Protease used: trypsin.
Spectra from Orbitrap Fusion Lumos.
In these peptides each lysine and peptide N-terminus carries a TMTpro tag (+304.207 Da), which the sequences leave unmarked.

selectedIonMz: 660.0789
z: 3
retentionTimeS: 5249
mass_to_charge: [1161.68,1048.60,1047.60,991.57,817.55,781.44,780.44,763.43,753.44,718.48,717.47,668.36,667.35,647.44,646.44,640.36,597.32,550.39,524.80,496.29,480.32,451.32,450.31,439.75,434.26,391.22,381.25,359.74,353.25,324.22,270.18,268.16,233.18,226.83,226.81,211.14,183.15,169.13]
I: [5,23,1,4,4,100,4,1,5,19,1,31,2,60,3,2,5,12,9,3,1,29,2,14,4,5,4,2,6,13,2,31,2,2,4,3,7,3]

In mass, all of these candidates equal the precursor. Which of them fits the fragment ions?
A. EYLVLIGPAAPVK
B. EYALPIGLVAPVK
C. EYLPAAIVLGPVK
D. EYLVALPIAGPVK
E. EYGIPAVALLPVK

Choice B (EYALPIGLVAPVK). Matched b and y ions stand at 8 for A, 14 for B, 8 for C, 6 for D and 6 for E.

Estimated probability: 0.99
Peak identities: {"internal LP-CO": 183.15, "internal LP": 211.14, "internal PIG": 268.16, "internal GLV": 270.18, "y3 2+": 324.22, "y4 2+": 359.74, "internal LPIG": 381.25, "b1": 434.26, "y1": 451.32, "internal PIGLV": 480.32, "y2": 550.39, "b2": 597.32, "a3": 640.36, "y3": 647.44, "b3": 668.36, "y4": 718.48, "a4": 753.44, "b4-H2O": 763.43, "b4": 781.44, "y5": 817.55, "b6": 991.57, "b7": 1048.60, "b8": 1161.68}